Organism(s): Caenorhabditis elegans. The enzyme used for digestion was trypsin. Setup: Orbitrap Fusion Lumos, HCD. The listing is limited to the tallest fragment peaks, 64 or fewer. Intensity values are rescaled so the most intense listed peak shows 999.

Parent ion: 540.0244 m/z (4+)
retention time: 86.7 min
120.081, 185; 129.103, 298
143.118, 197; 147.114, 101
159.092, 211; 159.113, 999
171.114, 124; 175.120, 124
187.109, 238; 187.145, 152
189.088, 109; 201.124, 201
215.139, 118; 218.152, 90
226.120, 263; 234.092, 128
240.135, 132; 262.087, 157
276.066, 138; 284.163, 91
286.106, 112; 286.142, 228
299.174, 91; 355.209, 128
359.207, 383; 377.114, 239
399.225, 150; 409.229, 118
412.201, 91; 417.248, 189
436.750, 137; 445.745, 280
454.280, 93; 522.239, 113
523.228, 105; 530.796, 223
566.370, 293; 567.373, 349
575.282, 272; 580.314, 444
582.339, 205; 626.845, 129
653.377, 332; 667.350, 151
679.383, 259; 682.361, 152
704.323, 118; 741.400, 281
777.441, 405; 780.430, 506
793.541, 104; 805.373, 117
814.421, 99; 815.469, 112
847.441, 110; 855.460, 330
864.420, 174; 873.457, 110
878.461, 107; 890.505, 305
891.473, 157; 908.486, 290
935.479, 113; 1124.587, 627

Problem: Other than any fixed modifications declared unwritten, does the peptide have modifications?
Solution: Yes. What should be reported: carbamidomethylation on C4.

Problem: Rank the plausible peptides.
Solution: SVTC[Carbamidomethyl]DLTQKPSTWAQVHAK (99%)

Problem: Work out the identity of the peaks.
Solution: 129.103 [y1-H2O] | 147.114 [y1] | 159.092 [imm. W] | 159.113 [a2] | 187.109 [b2] | 201.124 [y2-NH3] | 218.152 [y2] | 286.142 [int. PST] | 299.174 [int. AQV] | 355.209 [y3] | 377.114 [int. TC[Carbamidomethyl]D] | 454.280 [y4] | 582.339 [y5] | 626.845 [y11²⁺] | 653.377 [y6] | 682.361 [y12-NH3²⁺] | 741.400 [y13²⁺] | 855.460 [y15²⁺] | 935.479 [y16²⁺] | 1124.587 [y10]

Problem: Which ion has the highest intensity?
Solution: Peak m/z 159.113 -> a2: the first 2 residues (SV), charge 1+, minus CO.

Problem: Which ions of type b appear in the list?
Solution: b2.

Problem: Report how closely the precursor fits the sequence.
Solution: Error 0.0 ppm vs. calculated m/z 540.0244.